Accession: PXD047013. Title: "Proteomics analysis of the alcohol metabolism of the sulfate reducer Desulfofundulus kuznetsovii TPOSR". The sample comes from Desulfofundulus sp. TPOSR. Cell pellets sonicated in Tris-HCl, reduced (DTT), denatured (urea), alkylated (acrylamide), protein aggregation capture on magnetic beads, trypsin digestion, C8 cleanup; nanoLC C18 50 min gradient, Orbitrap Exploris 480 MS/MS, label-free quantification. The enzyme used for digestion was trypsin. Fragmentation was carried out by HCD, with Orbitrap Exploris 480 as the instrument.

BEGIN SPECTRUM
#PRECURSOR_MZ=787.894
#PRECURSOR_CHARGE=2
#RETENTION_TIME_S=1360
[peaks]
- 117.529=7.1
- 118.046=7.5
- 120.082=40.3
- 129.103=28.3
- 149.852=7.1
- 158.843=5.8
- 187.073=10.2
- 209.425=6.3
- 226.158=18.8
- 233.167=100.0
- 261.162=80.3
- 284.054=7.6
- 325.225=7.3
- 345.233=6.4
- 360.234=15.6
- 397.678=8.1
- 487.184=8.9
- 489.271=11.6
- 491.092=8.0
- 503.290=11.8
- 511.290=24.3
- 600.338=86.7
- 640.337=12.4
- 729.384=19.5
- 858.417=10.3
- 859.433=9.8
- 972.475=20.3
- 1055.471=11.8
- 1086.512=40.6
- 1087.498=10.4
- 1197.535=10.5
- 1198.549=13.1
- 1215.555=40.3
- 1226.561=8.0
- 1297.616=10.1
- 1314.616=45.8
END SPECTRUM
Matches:
1. FIVENNEEPKVDAA [confident, 99%]
Elemental formula: C69H107N17O25
Explained intensity: 83%
Peptide ends: one end was not made by the enzyme
Order not shown by the fragments: F1-I2, K10-A14
Peaks accounted for:
m/z 120.082: Imm-F
m/z 187.073: internal DA
m/z 226.158: internal PK
m/z 233.167: a2
m/z 261.162: b2
m/z 325.225: internal PKV
m/z 360.234: b3
m/z 487.184: internal ENNE
m/z 489.271: b4
m/z 503.290: y5
m/z 511.290: internal PKVDA
m/z 600.338: y6
m/z 729.384: y7
m/z 858.417: y8
m/z 972.475: y9
m/z 1055.471: b9-NH3
m/z 1086.512: y10
m/z 1197.535: y11-H2O
m/z 1198.549: y11-NH3
m/z 1215.555: y11
m/z 1297.616: y12-NH3
m/z 1314.616: y12